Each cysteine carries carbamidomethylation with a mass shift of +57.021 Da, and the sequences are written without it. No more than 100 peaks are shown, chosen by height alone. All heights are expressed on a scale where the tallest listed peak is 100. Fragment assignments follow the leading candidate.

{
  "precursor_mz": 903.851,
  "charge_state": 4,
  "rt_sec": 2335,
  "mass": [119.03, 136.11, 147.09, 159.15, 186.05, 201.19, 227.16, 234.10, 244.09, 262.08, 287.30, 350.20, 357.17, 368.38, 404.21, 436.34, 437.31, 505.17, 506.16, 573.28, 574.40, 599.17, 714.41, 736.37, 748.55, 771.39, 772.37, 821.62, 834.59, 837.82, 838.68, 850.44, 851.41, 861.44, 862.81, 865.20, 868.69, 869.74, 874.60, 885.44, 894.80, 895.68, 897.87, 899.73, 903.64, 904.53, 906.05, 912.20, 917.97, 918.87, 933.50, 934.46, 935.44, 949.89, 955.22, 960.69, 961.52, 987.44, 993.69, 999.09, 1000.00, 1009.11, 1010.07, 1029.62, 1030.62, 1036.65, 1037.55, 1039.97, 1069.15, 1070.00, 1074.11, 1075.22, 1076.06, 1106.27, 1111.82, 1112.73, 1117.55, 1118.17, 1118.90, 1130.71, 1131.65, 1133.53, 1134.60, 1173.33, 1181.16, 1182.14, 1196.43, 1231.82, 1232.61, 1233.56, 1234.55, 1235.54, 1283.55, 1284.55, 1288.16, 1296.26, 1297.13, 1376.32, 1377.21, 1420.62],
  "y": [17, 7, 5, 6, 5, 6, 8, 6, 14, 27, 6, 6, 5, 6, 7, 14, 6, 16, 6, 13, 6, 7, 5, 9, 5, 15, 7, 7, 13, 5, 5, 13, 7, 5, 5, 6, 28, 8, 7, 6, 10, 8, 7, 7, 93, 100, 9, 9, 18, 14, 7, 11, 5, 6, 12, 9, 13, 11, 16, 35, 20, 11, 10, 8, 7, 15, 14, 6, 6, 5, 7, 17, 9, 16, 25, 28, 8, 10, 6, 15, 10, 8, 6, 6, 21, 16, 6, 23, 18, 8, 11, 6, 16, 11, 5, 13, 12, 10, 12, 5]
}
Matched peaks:
  136.11 imm(Y)
  159.15 imm(W)
  234.10 a(2)
  262.08 b(2)
  287.30 y(5)++
  436.34 y(4)
  437.31 y(4) isotope
  505.17 b(4)
  506.16 b(4) isotope
  573.28 y(5)
  574.40 y(5) isotope
  736.37 y(6)
  821.62 y(19)+++
  850.44 y(7)
  851.41 y(7) isotope
  861.44 b(7)
  917.97 y(21)+++
  999.09 y(23)+++
  1009.11 y(15)++
  1036.65 y(8) or y(24)+++
  1117.55 y(26)+++
  1130.71 y(17)++
  1181.16 y(18)++
  1196.43 y(9)
  1231.82 y(19)++
  1296.26 y(20)++
  1376.32 y(21)++
Peptide: TCQDINECETTNECREDEMCWNYHGGFR selected as M+1 - 80%

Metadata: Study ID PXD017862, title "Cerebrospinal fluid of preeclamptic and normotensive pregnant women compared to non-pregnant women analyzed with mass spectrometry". The sample is from Homo sapiens. The digestion used trypsin. Fragmentation was carried out by HCD, with Orbitrap Fusion Lumos as the instrument. Fragments were measured at unit resolution, so match them within 0.5 m/z.